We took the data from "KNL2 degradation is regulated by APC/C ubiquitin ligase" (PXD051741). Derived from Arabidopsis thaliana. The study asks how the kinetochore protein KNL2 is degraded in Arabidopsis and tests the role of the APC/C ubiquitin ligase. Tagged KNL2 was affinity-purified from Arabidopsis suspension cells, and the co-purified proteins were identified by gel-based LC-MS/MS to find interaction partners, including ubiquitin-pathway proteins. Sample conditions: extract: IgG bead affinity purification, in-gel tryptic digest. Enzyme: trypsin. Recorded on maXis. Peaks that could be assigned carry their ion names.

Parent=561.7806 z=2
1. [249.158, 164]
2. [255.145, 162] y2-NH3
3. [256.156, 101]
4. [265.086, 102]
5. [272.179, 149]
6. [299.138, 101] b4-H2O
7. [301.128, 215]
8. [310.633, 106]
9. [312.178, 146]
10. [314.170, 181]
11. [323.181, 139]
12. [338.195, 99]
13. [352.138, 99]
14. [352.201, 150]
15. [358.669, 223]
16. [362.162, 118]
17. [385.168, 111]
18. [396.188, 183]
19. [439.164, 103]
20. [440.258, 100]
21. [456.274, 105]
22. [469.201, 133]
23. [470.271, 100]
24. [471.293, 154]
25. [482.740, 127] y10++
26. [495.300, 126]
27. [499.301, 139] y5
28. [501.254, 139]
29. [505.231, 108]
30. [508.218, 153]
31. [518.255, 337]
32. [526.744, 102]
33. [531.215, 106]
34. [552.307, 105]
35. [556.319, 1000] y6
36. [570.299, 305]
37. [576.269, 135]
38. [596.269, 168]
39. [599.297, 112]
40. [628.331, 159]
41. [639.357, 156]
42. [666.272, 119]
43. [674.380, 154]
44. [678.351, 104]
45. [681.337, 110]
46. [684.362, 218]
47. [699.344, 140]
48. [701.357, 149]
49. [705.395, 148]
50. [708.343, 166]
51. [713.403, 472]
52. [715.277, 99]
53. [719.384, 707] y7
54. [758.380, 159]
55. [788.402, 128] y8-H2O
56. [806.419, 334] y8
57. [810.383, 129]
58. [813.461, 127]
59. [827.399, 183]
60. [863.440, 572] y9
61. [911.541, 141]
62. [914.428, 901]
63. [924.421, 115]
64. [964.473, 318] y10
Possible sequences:
1. GTTGSYGGGLPR | secure
PTMs: none; Elemental formula: C47H75N15O17; Mass error: +0.1 ppm; Order taken from the database: G1-T2, G8-R12